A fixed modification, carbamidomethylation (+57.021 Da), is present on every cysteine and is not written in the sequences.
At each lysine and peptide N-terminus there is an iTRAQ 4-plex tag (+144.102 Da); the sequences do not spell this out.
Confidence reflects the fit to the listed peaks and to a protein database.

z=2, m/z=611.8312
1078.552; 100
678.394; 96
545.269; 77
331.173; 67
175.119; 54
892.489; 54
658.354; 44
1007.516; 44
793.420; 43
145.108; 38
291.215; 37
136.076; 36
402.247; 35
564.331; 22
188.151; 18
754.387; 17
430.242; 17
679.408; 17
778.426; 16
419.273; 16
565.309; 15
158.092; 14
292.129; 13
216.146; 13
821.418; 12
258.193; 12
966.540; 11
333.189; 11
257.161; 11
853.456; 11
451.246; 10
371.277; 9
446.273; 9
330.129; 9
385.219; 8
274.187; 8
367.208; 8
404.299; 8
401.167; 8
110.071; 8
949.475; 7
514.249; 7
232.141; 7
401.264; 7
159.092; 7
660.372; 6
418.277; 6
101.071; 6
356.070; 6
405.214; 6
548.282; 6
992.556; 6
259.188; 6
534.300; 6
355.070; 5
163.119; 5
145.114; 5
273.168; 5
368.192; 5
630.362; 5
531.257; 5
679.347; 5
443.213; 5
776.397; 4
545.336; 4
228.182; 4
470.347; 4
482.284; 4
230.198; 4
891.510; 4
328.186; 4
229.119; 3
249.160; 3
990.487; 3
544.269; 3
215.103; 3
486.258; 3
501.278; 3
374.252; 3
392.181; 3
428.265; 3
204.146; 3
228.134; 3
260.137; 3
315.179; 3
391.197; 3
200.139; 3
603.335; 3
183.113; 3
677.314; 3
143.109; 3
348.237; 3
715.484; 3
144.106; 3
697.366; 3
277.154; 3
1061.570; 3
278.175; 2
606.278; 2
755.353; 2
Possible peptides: {"ADVDLYQVR": "secure, 99%"}
Elemental formula: C51[13C]3H87N14[15N]O17 | Calculated mass: 1221.6475 Da | Share of listed intensity explained: 61% | Protein's organism: Mus musculus | Neutral mass: 1221.648 Da
Peaks accounted for: Q immonium = 101.071; Y immonium = 136.076; tag ion = 145.108; y1-NH3 = 158.092; y1 = 175.119; a1 = 188.151; int QV-CO = 200.139; int DV = 215.103; b1 = 216.146; int QV = 228.134; int DL = 229.119; int LY-CO = 249.160; y2-NH3 = 257.161; y2 = 274.187; int LY = 277.154; int YQ = 292.129; int VDL = 328.186; int DVD = 330.129; b2 = 331.173; y3-NH3 = 385.219; int YQV = 391.197; int DLY = 392.181; y3 = 402.247; int LYQ = 405.214; b3 = 430.242; int DVDL = 443.213; b4 = 545.269; y4-NH3 = 548.282; y4 = 565.309; a5 = 630.362; b5 = 658.354; y5 = 678.394; y6-NH3 = 776.397; y6 = 793.420; b6 = 821.418; y7 = 892.489; b7 = 949.475; y8-NH3 = 990.487; y8 = 1007.516

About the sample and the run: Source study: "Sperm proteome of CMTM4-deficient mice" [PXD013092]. Sample origin: Mus musculus. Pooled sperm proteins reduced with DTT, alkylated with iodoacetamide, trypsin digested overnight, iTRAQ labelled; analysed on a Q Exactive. Recorded for this sample: material: sperm; itraq mix: Cmtm4 knockout and wild type. Proteins were digested with trypsin. The instrument was Q Exactive.